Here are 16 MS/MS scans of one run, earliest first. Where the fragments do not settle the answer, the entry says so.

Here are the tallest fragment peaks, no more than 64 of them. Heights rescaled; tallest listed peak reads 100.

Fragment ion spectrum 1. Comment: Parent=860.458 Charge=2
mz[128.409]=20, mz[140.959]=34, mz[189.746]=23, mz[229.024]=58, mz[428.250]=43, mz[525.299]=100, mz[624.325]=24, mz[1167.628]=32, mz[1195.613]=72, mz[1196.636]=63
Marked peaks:
- y4+, 428.250
- y5+, 525.299
- y11+, 1167.628
- b11+, 1195.613
Hits: {"RGTHTTVSQVQPPPSK": "60%", "other": "40%"}
Measured neutral mass: 1718.901 Da

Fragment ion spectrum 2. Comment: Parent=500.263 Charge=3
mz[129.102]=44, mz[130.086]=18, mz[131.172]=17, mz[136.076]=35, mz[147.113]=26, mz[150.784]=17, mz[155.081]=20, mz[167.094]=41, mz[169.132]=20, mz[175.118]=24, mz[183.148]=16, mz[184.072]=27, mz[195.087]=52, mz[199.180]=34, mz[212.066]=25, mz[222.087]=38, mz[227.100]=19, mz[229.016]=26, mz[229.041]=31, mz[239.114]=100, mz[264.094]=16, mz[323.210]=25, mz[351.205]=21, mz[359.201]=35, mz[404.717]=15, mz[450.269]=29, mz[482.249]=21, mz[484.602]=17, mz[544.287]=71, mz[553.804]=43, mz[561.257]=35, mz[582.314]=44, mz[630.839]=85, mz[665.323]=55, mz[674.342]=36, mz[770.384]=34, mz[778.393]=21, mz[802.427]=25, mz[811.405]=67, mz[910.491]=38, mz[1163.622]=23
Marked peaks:
- y1+, 175.118
- b2+, 239.114
- PGPV internal, 351.205
- y3+, 359.201
- PGPVV internal, 450.269
- y10++, 553.804
- y5+, 561.257
- y11++, 582.314
- y12++, 630.839
- y6+, 674.342
- y7+, 811.405
- y8+, 910.491
- y11+, 1163.622
Hits: {"THPGPVVHLSDSPR": "99%"}
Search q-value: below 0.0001; Protein: Syntaxin-binding protein 5-like (STXBP5L, Q9Y2K9); Location: 206-219; Measured neutral mass: 1497.767 Da

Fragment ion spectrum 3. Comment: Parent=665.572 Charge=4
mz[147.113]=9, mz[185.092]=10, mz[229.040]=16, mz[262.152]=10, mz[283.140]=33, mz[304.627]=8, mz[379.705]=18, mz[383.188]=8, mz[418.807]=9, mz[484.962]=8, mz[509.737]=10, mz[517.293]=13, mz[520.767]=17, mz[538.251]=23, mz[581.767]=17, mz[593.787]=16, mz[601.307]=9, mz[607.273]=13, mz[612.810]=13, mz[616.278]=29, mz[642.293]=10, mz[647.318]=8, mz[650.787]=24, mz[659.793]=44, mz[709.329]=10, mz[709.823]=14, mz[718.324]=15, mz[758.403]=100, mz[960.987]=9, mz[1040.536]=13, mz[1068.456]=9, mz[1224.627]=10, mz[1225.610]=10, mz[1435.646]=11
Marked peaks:
- y1+, 147.113
- PS internal, 185.092
- PGQ internal, 283.140
- y8++, 379.705
- b11++, 509.737
- y5+, 517.293
- y11++, 520.767
- b12++, 538.251
- b13++, 581.767
- y13++, 612.810
- b14-H2O++, 616.278
- b15-H2O++, 659.793
- b16-H2O++, 709.329
- b16++, 718.324
- y8+, 758.403
- y11+, 1040.536
- y13+, 1224.627
- b16+, 1435.646
Hits: {"GSHVHSGPTSAGSSSVPSPGQPGSPSVSK": "90%"}
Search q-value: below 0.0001; Protein: Protein piccolo (PCLO, Q9Y6V0); Location: 4647-4675; Measured neutral mass: 2658.259 Da

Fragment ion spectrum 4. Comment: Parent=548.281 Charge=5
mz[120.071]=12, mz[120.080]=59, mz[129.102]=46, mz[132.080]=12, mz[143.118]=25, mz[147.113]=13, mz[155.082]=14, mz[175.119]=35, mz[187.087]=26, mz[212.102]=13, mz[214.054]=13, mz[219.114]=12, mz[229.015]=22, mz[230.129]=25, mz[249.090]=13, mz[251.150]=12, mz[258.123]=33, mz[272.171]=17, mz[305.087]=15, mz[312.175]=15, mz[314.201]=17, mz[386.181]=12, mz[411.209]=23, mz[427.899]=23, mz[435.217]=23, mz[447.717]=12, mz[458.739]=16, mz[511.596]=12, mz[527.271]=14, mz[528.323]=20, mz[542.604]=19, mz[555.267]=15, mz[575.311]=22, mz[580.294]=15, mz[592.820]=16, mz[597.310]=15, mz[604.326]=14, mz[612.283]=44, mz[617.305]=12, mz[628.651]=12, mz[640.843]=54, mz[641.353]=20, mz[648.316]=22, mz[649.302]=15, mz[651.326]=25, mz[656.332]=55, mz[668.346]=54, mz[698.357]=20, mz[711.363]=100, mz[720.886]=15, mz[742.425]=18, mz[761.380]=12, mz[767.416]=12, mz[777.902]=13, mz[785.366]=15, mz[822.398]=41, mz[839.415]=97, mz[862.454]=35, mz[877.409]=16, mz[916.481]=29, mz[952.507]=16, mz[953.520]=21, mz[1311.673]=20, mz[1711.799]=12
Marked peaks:
- imm. F, 120.080
- y1+, 175.119
- y2+, 272.171
- y5++, 314.201
- y4+, 528.323
- y16+++, 575.311
- b5-NH3+, 580.294
- b5+, 597.310
- y17+++, 628.651
- b6-NH3+, 651.326
- y12++, 656.332
- b6+, 668.346
- y6+, 742.425
- b7+, 767.416
- y16++, 862.454
- y12+, 1311.673
Hits: {"QIHFAAVSC(+57.02)GLNKPGTENADVQKPR": "90%"}
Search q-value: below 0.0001; Protein: Inactive phospholipase C-like protein 2 (PLCL2, Q9UPR0); Location: 1087-1111; Measured neutral mass: 2736.369 Da

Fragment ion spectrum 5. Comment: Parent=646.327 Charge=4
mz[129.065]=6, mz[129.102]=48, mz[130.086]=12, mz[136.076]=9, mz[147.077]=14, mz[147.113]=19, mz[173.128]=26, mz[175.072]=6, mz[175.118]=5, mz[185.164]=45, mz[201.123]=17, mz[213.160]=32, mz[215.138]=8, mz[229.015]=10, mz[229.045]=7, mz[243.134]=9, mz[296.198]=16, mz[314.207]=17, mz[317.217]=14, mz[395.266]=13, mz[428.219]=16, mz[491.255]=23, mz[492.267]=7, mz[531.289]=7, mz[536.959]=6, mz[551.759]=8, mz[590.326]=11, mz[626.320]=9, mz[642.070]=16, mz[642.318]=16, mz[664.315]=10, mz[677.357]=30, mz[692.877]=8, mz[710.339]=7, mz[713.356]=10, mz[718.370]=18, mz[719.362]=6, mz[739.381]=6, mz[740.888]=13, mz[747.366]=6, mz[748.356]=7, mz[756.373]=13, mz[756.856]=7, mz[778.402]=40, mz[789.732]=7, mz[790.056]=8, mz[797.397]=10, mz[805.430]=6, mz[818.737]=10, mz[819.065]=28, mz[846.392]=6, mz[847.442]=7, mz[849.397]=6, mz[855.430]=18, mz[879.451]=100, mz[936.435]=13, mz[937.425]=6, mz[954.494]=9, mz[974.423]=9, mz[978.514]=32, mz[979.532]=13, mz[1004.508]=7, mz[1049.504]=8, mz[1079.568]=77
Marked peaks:
- y1-H2O+, 129.102
- y1-NH3+, 130.086
- y1+, 147.113
- y3+, 317.217
- y8++, 428.219
- b10++, 551.759
- prec-NH3++++, 642.070
- prec-NH3++++ M+1, 642.318
- b12++, 664.315
- b7+, 713.356
- y7+, 718.370
- y14++, 740.888
- b14-NH3++, 756.856
- y22+++, 789.732
- y23+++, 818.737
- y23+++ M+1, 819.065
- y8+, 855.430
- y9+, 954.494
Hits: {"KSSSSVHLM(+15.99)EPQTTVVHNATDGIK": "90%"}
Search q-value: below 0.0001; Protein: Isoform 5 of Calcium/calmodulin-dependent protein kinase type II subunit gamma (CAMK2G, Q13555-5); Location: 354-377; Measured neutral mass: 2581.279 Da
Likely interfering peptide: LVTVTTSVGTGTR (2+), giving y1+ 175.118, b2+ 213.160, b3+ 314.207, y5+ 491.255, y6+ 590.326, y7+ 677.357, y8+ 778.402, y9+ 879.451, y10+ 978.514, y11+ 1079.568

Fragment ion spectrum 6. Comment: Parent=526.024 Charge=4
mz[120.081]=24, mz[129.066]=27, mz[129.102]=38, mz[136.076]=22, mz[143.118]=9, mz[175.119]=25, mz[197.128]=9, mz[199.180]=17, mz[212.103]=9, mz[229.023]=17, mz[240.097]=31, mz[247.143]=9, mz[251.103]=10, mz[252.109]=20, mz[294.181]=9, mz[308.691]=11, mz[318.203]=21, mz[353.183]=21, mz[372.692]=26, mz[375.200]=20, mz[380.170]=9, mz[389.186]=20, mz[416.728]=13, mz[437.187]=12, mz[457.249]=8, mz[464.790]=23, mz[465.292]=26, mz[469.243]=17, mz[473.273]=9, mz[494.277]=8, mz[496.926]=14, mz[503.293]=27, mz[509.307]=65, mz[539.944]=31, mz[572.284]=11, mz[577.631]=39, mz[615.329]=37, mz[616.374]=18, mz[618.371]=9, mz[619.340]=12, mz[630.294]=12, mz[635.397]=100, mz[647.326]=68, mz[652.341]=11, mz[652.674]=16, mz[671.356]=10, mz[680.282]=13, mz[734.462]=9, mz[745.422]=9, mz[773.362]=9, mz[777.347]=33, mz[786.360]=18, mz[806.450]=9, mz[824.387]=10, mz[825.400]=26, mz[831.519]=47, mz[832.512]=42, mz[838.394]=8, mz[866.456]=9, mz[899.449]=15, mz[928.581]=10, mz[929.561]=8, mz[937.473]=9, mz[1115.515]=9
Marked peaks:
- y1+, 175.119
- b2-H2O+, 240.097
- y5++, 308.691
- b3-H2O+, 353.183
- y3+, 375.200
- y7++, 416.728
- y8++, 473.273
- y12+++, 496.926
- y4+, 503.293
- y13+++, 539.944
- y14+++, 577.631
- y15+++, 615.329
- y5+, 616.374
- y6+, 745.422
- b15++, 899.449
Hits: {"EQLLEREEEISELKAER": "99%"}
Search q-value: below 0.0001; Protein: Liprin-alpha-4 (PPFIA4, O75335); Location: 92-108; Measured neutral mass: 2100.067 Da

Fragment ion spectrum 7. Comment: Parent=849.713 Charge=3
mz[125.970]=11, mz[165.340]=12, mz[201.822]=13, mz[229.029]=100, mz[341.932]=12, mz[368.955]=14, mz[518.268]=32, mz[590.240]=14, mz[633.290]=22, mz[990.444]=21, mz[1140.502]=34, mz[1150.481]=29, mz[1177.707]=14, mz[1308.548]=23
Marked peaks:
- y5+, 518.268
- y6+, 633.290
- y9+, 990.444
- b11+, 1140.502
- y10+, 1150.481
- y12+, 1308.548
Hits: {"SLLTHGEDGTEVSAC(+57.02)EDLDGASQR": "90%"}
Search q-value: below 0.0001; Protein: Synaptotagmin-16 (SYT16, Q17RD7); Location: 230-253; Measured neutral mass: 2546.117 Da

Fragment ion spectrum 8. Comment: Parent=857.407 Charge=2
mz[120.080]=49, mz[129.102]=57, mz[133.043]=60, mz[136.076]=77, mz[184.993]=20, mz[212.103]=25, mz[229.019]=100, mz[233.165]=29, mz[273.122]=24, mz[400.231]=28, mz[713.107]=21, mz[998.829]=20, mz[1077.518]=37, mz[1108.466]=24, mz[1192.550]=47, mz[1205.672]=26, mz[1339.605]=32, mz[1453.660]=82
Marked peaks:
- imm. F, 120.080
- imm. Y, 136.076
- b9+, 1077.518
- b10+, 1192.550
- b11+, 1339.605
Hits: {"KSLAEEQYQDFEAR": "60%", "other": "40%"}
Measured neutral mass: 1712.799 Da

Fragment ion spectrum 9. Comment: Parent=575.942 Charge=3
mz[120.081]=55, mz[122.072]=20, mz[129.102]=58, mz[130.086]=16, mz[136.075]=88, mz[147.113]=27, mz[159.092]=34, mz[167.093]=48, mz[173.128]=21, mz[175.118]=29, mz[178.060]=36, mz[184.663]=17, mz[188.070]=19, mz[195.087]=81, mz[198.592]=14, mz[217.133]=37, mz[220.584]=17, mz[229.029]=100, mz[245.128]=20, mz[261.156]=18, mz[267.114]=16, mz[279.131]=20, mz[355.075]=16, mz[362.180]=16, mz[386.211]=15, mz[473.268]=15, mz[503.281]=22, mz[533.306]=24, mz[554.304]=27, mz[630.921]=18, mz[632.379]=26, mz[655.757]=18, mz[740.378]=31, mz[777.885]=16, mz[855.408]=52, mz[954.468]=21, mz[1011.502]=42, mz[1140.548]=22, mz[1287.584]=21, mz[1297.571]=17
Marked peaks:
- imm. F, 120.081
- imm. W, 159.092
- a2+, 167.093
- y1+, 175.118
- b2+, 195.087
- y5-NH3++, 362.180
- y4+, 554.304
- y5+, 740.378
- y6+, 855.408
- y7+, 954.468
- y8+, 1011.502
- y9+, 1140.548
Hits: {"GHPFFEGVDWEHIR": "99%"}
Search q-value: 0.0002; Protein: Serine/threonine-protein kinase 38-like (STK38L, Q9Y2H1); Location: 379-392; Measured neutral mass: 1724.804 Da

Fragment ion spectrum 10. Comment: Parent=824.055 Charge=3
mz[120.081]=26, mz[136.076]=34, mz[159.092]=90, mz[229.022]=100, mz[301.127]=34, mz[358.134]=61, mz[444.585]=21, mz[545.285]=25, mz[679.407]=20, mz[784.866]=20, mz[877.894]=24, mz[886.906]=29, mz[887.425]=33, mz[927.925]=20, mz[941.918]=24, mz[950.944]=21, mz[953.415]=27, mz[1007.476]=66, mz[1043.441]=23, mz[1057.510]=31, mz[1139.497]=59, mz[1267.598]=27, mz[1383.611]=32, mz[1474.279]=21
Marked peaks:
- imm. F, 120.081
- b3+, 358.134
- y4+, 545.285
- y13++, 784.866
- y15-H2O++, 877.894
- y15++, 886.906
- y16-H2O++, 941.918
- y16++, 950.944
- y17++, 1007.476
- y9+, 1139.497
- y10+, 1267.598
Hits: {"NDQVLQGFSVDKGEFTC(+57.02)PLC(+57.02)R": "90%"}
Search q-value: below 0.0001; Protein: E3 ubiquitin-protein ligase UBR3 (UBR3, Q6ZT12); Location: 1344-1364; Measured neutral mass: 2469.143 Da

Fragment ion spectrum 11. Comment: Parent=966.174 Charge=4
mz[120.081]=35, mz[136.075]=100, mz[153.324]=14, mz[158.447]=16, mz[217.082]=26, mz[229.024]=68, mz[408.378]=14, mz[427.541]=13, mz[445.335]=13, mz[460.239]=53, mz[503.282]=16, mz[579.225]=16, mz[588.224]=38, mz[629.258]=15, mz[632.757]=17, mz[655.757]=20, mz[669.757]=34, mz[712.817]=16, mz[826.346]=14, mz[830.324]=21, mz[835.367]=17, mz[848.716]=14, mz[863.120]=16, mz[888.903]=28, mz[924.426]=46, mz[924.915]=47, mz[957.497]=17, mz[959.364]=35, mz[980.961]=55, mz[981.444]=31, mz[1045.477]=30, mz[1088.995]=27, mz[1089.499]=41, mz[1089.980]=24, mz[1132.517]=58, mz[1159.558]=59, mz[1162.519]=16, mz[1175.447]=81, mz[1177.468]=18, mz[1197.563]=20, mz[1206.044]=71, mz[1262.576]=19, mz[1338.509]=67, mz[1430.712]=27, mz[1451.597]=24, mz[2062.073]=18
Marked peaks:
- imm. F, 120.081
- imm. Y, 136.075
- b2+, 217.082
- y4+, 460.239
- b11-H2O++, 579.225
- b11++, 588.224
- b6+, 629.258
- b12++, 669.757
- b8+, 830.324
- y15++, 888.903
- y16++, 924.426
- b9+, 959.364
- y17++, 980.961
- y18++, 1045.477
- y19++, 1088.995
- y19++ M+1, 1089.499
- y20++, 1132.517
- y10+, 1159.558
- b11+, 1175.447
- y21++, 1206.044
- y22++, 1262.576
- b12+, 1338.509
- b13+, 1451.597
Hits: {"TDSTHSSNESEYIFSSEIAEMEDIPSRTEEPSEK": "90%"}
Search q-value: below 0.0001; Protein: Unconventional myosin-Va (MYO5A, Q9Y4I1); Location: 1113-1146; Measured neutral mass: 3860.667 Da

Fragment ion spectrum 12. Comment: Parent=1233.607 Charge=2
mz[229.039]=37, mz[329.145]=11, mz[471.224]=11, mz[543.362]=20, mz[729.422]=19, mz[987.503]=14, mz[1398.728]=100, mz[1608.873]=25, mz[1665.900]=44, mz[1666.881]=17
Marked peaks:
- b3+, 329.145
- b5+, 471.224
- y5+, 543.362
- y7+, 729.422
- y9+, 987.503
- y13+, 1398.728
- y15+, 1608.873
- y16+, 1665.900
Hits: {"AQEAAGGSEGPLPNSLEEADALLAR": "90%"}
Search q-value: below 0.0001; Protein: Spectrin beta chain, non-erythrocytic 4 (SPTBN4, Q9H254); Location: 1107-1131; Measured neutral mass: 2465.199 Da

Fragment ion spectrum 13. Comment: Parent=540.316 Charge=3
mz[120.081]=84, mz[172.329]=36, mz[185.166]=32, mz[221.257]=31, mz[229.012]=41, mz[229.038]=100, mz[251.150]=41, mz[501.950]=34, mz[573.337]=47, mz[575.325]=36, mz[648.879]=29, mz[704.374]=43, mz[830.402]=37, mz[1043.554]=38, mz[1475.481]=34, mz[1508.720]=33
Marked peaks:
- a2+, 185.166
- b10++, 573.337
- y4+, 575.325
- y5+, 704.374
- y8+, 1043.554
Hits: {"IVLHLPEIETWLR": "90%"}
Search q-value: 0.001; Protein: A-kinase anchor protein 6 (AKAP6, Q13023); Location: 66-78; Measured neutral mass: 1617.926 Da

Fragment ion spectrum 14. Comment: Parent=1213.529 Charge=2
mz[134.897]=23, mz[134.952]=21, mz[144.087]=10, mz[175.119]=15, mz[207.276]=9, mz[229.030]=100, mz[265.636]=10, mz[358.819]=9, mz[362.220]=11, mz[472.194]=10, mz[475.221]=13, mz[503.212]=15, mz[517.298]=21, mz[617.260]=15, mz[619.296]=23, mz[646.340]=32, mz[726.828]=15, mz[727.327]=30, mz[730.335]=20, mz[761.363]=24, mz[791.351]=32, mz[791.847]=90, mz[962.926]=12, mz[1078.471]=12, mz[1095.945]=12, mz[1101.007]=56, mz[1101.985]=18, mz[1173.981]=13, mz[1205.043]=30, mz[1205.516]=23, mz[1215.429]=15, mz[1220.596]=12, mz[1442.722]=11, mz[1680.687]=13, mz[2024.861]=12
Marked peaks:
- y1+, 175.119
- a4+, 475.221
- b4+, 503.212
- y3+, 517.298
- b5+, 617.260
- y4+, 646.340
- y12++, 726.828
- b6+, 730.335
- y5+, 761.363
- y13++, 791.351
Hits: {"(-17.03)-QDYINLDESEAAAFDDEWRR": "90%"}
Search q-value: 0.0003; Protein: Myeloid leukemia factor 2 (MLF2, Q15773); Location: 179-198; Measured neutral mass: 2425.043 Da

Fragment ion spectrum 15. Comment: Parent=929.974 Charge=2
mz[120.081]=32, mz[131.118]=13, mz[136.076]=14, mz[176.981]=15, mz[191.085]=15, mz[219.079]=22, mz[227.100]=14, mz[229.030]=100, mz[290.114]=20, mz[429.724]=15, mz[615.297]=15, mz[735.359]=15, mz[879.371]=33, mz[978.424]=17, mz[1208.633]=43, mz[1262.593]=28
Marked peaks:
- imm. F, 120.081
- a2+, 191.085
- b2+, 219.079
- b3+, 290.114
- y9+, 1208.633
Hits: {"SMAFLTC(+57.02)C(+57.02)LLKC(+57.02)VKK": "60%", "other": "40%"}
Measured neutral mass: 1857.933 Da

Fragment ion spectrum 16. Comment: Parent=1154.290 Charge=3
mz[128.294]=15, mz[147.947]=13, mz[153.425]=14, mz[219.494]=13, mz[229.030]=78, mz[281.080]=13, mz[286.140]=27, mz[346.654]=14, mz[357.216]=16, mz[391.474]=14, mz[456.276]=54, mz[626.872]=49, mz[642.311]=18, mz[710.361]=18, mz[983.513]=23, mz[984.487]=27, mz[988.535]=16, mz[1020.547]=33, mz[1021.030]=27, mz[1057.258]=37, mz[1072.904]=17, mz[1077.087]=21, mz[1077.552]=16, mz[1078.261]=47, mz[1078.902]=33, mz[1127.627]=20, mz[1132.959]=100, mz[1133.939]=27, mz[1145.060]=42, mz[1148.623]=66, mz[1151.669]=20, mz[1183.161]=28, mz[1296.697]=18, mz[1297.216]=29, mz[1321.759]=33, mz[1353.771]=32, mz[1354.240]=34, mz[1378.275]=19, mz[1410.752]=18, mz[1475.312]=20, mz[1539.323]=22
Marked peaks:
- b3+, 286.140
- y8++, 456.276
- y11++, 626.872
- b6+, 642.311
- y17-NH3++, 983.513
- y18-CH4SO++, 988.535
- y18++, 1020.547
- y19++, 1077.087
- y29+++, 1078.261
- prec-CH4SO+++, 1132.959
- prec-NH3+++, 1148.623
- y21++, 1183.161
Hits: {"IDGVEQLNNILVIGM(+15.99)TNRPDLIDEALLRPGR": "90%"}
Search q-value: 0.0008; Protein: Vesicle-fusing ATPase (NSF, P46459); Location: 358-388; Measured neutral mass: 3459.848 Da

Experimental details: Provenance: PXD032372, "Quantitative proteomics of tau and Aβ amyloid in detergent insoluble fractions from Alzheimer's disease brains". Sampled organism(s): Homo sapiens. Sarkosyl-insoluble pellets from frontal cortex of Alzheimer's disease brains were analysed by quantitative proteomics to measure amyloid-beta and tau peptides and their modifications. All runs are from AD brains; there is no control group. The sample: material: frontal cortex; clinical group: Alzheimer's disease. Digestion protease: trypsin. The instrument in this experiment was Orbitrap Eclipse; ions were fragmented by HCD.